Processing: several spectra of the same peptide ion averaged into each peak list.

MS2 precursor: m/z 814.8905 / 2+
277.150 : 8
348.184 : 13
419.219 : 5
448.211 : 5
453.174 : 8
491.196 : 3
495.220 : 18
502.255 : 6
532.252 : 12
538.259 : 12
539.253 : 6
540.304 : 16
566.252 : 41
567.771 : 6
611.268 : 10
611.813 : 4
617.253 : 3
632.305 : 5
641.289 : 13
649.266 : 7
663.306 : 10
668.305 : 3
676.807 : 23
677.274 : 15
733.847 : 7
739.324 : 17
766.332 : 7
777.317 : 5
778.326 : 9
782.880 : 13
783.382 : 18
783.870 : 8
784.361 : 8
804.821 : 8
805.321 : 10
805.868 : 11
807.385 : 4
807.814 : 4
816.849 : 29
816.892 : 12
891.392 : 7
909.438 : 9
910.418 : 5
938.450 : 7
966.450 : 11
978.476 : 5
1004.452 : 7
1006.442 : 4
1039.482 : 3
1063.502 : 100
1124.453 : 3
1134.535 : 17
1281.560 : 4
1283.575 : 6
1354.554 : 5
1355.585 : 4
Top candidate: YLAM[Oxidation]APGGLGAYSDAR
Probability correct: 0.99
Mods: oxidation on M4; Explained intensity: 61%; Residues whose order the peaks leave open: Y1-L2, G8-L9, G10-A11, S13-R16
Annotation: y4 (448.211) | y5 (611.268) | y7 (739.324) | y9 (909.438) | y10 (966.450) | y11 (1063.502) | y11^2 (532.252) | y12 (1134.535) | y12^2 (567.771) | y13 (1281.560) | y13^2 (641.289) | y14^2 (676.807) | b2 (277.150) | b3 (348.184) | b4 (495.220) | b5 (566.252) | b6 (663.306) | b5-CH4SO (502.255) | a5 (538.259) | precursor-CH4SO^2 (782.880) | precursor-H2O^2 (805.868) | precursor-CH4SO^2 iso1 (783.382)

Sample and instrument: Species of origin: Zea mays. MS/MS fragmentation: CID.